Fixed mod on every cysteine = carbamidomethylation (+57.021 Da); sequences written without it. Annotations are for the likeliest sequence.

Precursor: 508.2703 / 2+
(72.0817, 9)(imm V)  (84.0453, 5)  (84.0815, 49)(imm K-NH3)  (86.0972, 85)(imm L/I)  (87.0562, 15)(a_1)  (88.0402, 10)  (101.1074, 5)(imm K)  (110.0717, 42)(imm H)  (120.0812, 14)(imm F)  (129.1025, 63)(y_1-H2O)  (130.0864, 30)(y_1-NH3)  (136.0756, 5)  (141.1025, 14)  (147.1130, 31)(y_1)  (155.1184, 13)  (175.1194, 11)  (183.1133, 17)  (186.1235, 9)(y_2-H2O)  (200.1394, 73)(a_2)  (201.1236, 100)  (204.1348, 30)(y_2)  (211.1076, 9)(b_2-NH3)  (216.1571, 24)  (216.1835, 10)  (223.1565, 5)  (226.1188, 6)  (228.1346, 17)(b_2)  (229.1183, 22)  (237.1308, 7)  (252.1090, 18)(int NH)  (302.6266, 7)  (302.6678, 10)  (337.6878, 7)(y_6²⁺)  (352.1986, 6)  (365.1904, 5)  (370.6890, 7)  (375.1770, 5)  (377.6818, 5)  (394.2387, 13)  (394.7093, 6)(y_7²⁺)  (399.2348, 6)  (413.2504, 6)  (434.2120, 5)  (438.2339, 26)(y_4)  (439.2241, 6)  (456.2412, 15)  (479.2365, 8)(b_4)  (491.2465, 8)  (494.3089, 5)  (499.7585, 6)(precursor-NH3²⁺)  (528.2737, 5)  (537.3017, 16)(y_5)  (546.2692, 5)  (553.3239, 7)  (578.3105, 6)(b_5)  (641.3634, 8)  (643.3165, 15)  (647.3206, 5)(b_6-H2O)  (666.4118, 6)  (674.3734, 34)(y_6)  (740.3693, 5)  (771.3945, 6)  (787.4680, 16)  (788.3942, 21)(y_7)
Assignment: NLNHVSFGK 99%
PTMs: none
Chemical formula: C45H70N14O13
Bonds covered: 6 of 8
Protein match: Glutamate dehydrogenase (A0A068Y8H1)
Residues: 412-420
Species: Echinococcus multilocularis
Precursor neutral mass: 1014.526 Da

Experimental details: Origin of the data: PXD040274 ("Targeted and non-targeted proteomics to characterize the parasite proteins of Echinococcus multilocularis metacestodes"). The sample was prepared from Echinococcus multilocularis. Sample conditions: material: metacestode vesicle tissue; method: nanoLC C18, Q Exactive, data-dependent label-free. Proteins were subjected to digestion with trypsin. For these spectra the fragmentation method was HCD.